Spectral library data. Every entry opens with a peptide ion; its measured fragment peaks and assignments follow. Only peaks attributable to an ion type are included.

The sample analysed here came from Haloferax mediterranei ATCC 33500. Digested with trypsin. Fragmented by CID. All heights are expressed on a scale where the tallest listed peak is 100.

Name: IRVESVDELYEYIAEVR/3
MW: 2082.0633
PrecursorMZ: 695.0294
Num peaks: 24
72.080 18 imm(V)
84.043 9 imm(E-H2O)
86.095 100 imm(L/I)
102.054 33 imm(E)
136.074 82 imm(Y)
175.117 12 y1+
245.076 8 int. DE
265.119 15 int. YE-CO
270.188 14 b2+
274.186 16 y2+
293.111 39 int. YE
403.221 14 y3+
464.740 13 b8++
474.264 48 y4+
498.301 10 b4+
587.349 33 y5+
689.344 11 precursor-NH3+++
750.410 38 y6+
799.425 8 b7+
879.451 22 y7+
928.477 23 b8+
1041.547 40 b9+
1042.510 17 y8+
1333.652 11 b11+
Confidence in the match: 99%

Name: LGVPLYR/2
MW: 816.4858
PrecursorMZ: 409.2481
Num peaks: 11
70.065 32 imm(P)
72.080 100 imm(V)
86.095 52 imm(L/I)
171.111 30 b2+
270.179 18 b3+
274.659 11 y4++
338.186 10 y2+
451.262 6 y3+
548.318 80 y4+
647.381 4 y5+
704.404 30 y6+
Confidence in the match: 98%

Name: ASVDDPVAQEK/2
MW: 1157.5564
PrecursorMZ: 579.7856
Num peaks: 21
70.064 6 imm(P)
72.080 100 imm(V)
84.044 16 imm(E-H2O)
131.080 9 a2+
159.074 32 b2+
187.105 13 int. SV
197.129 6 int. PV
240.136 31 b3-H2O+
258.144 23 b3+
276.152 10 y2+
312.152 14 int. DPV
373.169 10 b4+
470.186 7 b5-H2O+
475.254 16 y4+
488.192 12 b5+
500.749 13 y9++
671.369 35 y6+
786.396 32 y7+
883.400 4 b9+
901.424 44 y8+
1000.499 14 y9+
Confidence in the match: 99%

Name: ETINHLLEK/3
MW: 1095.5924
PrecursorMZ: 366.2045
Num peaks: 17
74.059 37 y1++
84.044 28 imm(E-H2O)
84.081 65 imm(K-NH3)
86.096 86 imm(L/I)
102.055 52 a1+
110.070 22 imm(H)
129.100 31 y1-H2O+
130.087 17 y1-NH3+
147.111 27 y1+
213.085 22 b2-H2O+
289.506 15 y7+++
360.196 13 precursor-H2O+++
377.216 100 y6++
389.235 7 y3+
425.248 20 y7-NH3++
433.759 42 y7++
484.285 12 y8++
Confidence in the match: 98%